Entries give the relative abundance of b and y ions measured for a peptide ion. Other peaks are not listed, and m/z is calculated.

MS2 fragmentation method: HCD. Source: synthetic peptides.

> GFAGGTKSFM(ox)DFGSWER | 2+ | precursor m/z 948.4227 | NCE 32
781.363: 100% [y6]
1277.526: 57% [y10]
846.378: 46% [y15²⁺]
810.859: 37% [y14²⁺]
175.119: 35% [y1]
782.348: 35% [y13²⁺]
896.390: 28% [y7]
634.294: 26% [y5]
205.097: 24% [b2]
1190.494: 24% [y9]
706.352: 23% [b8]
703.314: 22% [y11²⁺]
1043.425: 20% [y8]
1115.483: 19% [b11]
276.134: 16% [b3]
491.225: 16% [b6]
853.420: 15% [b9]
753.838: 12% [y12²⁺]
390.177: 10% [b5]
490.241: 10% [y3]
1405.620: 9% [y11]
577.273: 8% [y4]
619.320: 5% [b7]
919.912: 5% [y16²⁺]
1406.604: 5% [b14]
304.162: 4% [y2]
333.156: 4% [b4]
703.806: 4% [b14²⁺]
1620.711: 4% [y14]

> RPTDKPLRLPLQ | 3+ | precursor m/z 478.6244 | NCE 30
644.398: 100% [b11²⁺]
147.076: 73% [y1]
470.236: 35% [b4]
598.331: 24% [b5]
836.535: 24% [y7]
539.330: 19% [b9²⁺]
418.771: 16% [y7²⁺]
482.788: 15% [b8²⁺]
739.482: 10% [y6]
587.856: 9% [b10²⁺]
254.161: 6% [b2]
260.160: 5% [y2]
357.213: 5% [y3]
626.398: 5% [y5]
348.195: 4% [b6²⁺]
355.209: 3% [b3]
470.297: 2% [y4]

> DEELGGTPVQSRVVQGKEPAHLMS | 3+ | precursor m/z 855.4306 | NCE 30
374.119: 100% [b3]
245.077: 94% [b2]
1039.529: 78% [b20²⁺]
931.999: 55% [y17²⁺]
1096.086: 23% [y21²⁺]
655.323: 21% [y6]
1011.033: 20% [y19²⁺]
982.523: 8% [y18²⁺]
702.294: 5% [b7]
833.938: 5% [y15²⁺]
969.482: 5% [y9]
1160.608: 5% [y22²⁺]
544.225: 4% [b5]
784.366: 4% [y7]
1097.541: 4% [y10]
601.246: 3% [b6]
769.909: 3% [y14²⁺]
883.473: 3% [y16²⁺]
237.090: 2% [y2]
350.174: 2% [y3]
1108.059: 2% [b21²⁺]
1196.609: 2% [y11]
726.393: 1% [y13²⁺]
1164.601: 1% [b22²⁺]

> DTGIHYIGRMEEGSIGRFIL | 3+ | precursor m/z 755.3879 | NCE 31
870.959: 100% [y15²⁺]
939.488: 86% [y16²⁺]
789.427: 45% [y14²⁺]
732.885: 30% [y13²⁺]
524.246: 19% [b5]
1024.541: 16% [y18²⁺]
862.515: 11% [y8]
274.103: 9% [b3]
132.102: 8% [y1]
605.377: 7% [y5]
637.303: 7% [b11²⁺]
701.825: 6% [b12²⁺]
991.557: 6% [y9]
217.082: 5% [b2]
387.187: 5% [b4]
687.310: 5% [b6]
245.186: 4% [y2]
1067.031: 4% [b19²⁺]
507.262: 3% [b9²⁺]
996.030: 3% [y17²⁺]

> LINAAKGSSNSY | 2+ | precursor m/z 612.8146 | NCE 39
182.081: 100% [y1]
227.175: 57% [b2]
269.113: 42% [y2]
341.218: 32% [b3]
742.337: 22% [y7]
412.255: 13% [b4]
813.374: 12% [y8]
998.454: 10% [y10]
884.411: 5% [y9]
483.293: 4% [b5]
383.156: 3% [y3]
668.409: 3% [b7]
956.516: 2% [b10]

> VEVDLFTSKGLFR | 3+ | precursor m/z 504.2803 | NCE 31
641.861: 100% [y11²⁺]
229.118: 60% [b2]
592.327: 46% [y10²⁺]
706.383: 44% [y12²⁺]
534.814: 35% [y9²⁺]
808.468: 32% [y7]
478.272: 26% [y8²⁺]
707.420: 23% [y6]
492.293: 19% [y4]
955.536: 19% [y8]
328.187: 13% [b3]
404.737: 8% [y7²⁺]
175.119: 7% [y1]
620.388: 7% [y5]
322.187: 4% [y2]
1183.647: 4% [y10]
1068.620: 3% [y9]
354.214: 2% [y6²⁺]
435.271: 2% [y3]
310.698: 1% [y5²⁺]
443.214: 1% [b4]

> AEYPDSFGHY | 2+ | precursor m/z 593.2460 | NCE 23
493.206: 100% [y8²⁺]
201.087: 65% [b2]
822.342: 61% [y7]
411.674: 35% [y7²⁺]
364.150: 33% [b3]
985.405: 17% [y8]
376.162: 3% [y3]
610.262: 3% [y5]
725.289: 3% [y6]
523.230: 2% [y4]

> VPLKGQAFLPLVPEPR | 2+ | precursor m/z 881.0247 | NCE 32
807.472: 100% [y7]
1323.742: 74% [y12]
272.172: 70% [y2]
498.267: 63% [y4]
197.128: 41% [b2]
726.422: 33% [y13²⁺]
1067.625: 33% [y9]
1138.662: 33% [y10]
831.490: 30% [y15²⁺]
920.556: 30% [y8]
954.577: 26% [b9]
438.307: 22% [b4]
175.119: 19% [y1]
310.213: 19% [b3]
694.425: 19% [b7]
623.388: 15% [b6]
841.493: 15% [b8]
1266.720: 15% [y11]
495.329: 11% [b5]
597.336: 11% [y5]
1263.782: 11% [b12]
1451.837: 11% [y13]
1164.714: 7% [b11]
1564.921: 7% [y14]
782.964: 4% [y14²⁺]

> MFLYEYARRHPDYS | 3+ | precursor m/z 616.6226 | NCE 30
785.376: 100% [y12²⁺]
858.910: 64% [y13²⁺]
728.834: 44% [y11²⁺]
279.116: 19% [b2]
647.302: 7% [y10²⁺]
582.781: 6% [y9²⁺]
392.200: 3% [b3]
790.377: 3% [b12²⁺]
106.050: 2% [y1]
481.193: 2% [y4]
732.864: 2% [b11²⁺]
269.113: 1% [y2]
618.252: 1% [y5]

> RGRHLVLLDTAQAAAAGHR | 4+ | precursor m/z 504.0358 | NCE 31
616.865: 100% [b11²⁺]
680.894: 75% [b12²⁺]
581.346: 73% [b10²⁺]
511.274: 67% [y5]
530.822: 64% [b9²⁺]
582.311: 55% [y6]
653.348: 47% [y7]
440.236: 44% [y4]
716.413: 30% [b13²⁺]
369.199: 26% [y3]
175.119: 13% [y1]
256.140: 11% [y5²⁺]
751.931: 11% [b14²⁺]
291.659: 9% [y6²⁺]
477.944: 9% [b13³⁺]
781.406: 9% [y8]
473.309: 8% [b8²⁺]
387.900: 7% [b10³⁺]
454.265: 7% [b12³⁺]
220.622: 6% [y4²⁺]
411.579: 6% [b11³⁺]
327.178: 5% [y7²⁺]
416.767: 5% [b7²⁺]
787.450: 3% [b15²⁺]
185.103: 2% [y3²⁺]
312.178: 2% [y2]
354.217: 2% [b9³⁺]
391.207: 2% [y8²⁺]
156.593: 1% [y2²⁺]
360.225: 1% [b6²⁺]
501.623: 1% [b14³⁺]
600.671: 1% [y17³⁺]
619.678: 1% [y18³⁺]